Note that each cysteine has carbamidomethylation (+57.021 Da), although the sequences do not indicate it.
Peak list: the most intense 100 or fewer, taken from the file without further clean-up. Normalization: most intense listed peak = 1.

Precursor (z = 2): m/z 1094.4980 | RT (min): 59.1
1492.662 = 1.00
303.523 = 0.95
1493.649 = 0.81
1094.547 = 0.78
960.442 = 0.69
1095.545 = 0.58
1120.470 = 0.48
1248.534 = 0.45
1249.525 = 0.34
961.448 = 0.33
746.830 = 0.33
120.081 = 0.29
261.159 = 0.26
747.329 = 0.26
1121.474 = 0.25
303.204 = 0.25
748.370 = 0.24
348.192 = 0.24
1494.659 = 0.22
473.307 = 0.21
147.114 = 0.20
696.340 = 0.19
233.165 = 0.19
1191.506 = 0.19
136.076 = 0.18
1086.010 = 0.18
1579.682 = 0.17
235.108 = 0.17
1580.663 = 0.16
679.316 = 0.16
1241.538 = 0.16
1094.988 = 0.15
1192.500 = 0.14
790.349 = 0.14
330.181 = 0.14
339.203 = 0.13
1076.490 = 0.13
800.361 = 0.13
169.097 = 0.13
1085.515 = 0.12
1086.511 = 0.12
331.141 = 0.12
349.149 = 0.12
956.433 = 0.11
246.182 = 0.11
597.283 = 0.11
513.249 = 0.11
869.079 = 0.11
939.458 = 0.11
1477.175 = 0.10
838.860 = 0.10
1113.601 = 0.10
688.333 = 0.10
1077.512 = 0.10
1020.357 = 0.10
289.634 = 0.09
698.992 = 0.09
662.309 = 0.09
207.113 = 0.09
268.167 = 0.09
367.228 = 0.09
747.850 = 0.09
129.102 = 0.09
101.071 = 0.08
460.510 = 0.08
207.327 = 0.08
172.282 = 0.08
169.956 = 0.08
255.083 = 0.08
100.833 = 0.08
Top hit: LFSFNSPFGACPDCDGLGVK
Confidence in the match: 99%
Modified residues: only the fixed ones
Formula: C97H142N24O30S2
Calculated mass: 2186.9765 Da
Error: +2.3 ppm
Explained intensity: 50%
Bond coverage: 13 of 19
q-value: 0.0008
Source protein: UvrABC system protein A (uvrA, A0ABT6TU61)
Location: 266-285
Measured neutral mass: 2186.981 Da
Ions assigned:
* 120.08 = immonium F
* 129.10 = y1-H2O
* 147.11 = y1
* 207.11 = internal FS-CO
* 233.17 = a2
* 235.11 = internal FS
* 246.18 = y2
* 261.16 = b2
* 303.20 = y3
* 330.18 = b3-H2O
* 331.14 = internal SFN-H2O
* 348.19 = b3
* 349.15 = internal SFN
* 473.31 = y5
* 679.32 = b6-NH3
* 696.34 = b6
* 746.83 = y14^2
* 747.33 = y14^2+i
* 748.37 = y7
* 790.35 = y15^2
* 838.86 = y16-NH3^2
* 960.44 = y9
* 961.45 = y9+i
* 1120.47 = y10
* 1121.47 = y10+i
* 1191.51 = y11
* 1192.50 = y11+i
* 1248.53 = y12
* 1492.66 = y14
* 1579.68 = y15

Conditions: The sample analysed here came from Cohnella sp. The peptides come from proteins digested with trypsin. Instrument and fragmentation method: Q Exactive HF, HCD.